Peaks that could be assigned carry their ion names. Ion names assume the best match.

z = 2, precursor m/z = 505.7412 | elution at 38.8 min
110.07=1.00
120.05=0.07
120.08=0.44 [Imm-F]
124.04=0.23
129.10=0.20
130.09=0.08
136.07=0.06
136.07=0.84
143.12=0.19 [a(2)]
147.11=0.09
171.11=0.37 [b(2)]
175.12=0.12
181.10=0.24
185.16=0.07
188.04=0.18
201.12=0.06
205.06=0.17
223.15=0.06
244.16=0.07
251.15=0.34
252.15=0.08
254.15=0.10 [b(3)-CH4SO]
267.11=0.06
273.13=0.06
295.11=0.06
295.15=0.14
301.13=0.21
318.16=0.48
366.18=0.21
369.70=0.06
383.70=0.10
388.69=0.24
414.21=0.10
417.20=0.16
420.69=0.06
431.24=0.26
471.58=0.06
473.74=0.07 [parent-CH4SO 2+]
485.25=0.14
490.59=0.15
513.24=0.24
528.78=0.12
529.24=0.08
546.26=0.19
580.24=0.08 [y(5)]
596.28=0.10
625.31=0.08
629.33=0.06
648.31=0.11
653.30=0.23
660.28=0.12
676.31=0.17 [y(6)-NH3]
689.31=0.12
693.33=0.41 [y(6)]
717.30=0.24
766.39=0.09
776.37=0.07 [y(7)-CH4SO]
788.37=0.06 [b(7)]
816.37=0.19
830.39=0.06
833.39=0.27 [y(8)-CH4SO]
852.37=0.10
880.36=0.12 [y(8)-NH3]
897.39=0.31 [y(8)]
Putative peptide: IGM(+15.99)IGWNFG
Confidence: favoured, 80%
Close rivals: IGMIGW(+15.99)NFG (outside chance, 15%)
These differ only in where the modification sits.
From protein: Protein-glutamine gamma-glutamyltransferase E (TGM3, Q08188); Protein positions: 171-179; Species: Homo sapiens

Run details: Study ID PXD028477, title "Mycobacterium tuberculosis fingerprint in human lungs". Species listed for the study: Homo sapiens and Mycobacterium tuberculosis H37Rv. Experimental condition: material: exhaled breath condensate; extract: total protein, trypsin digest. Digestion was done with trypsin. The mass spectrometer used for acquisition was Q Exactive HF-X.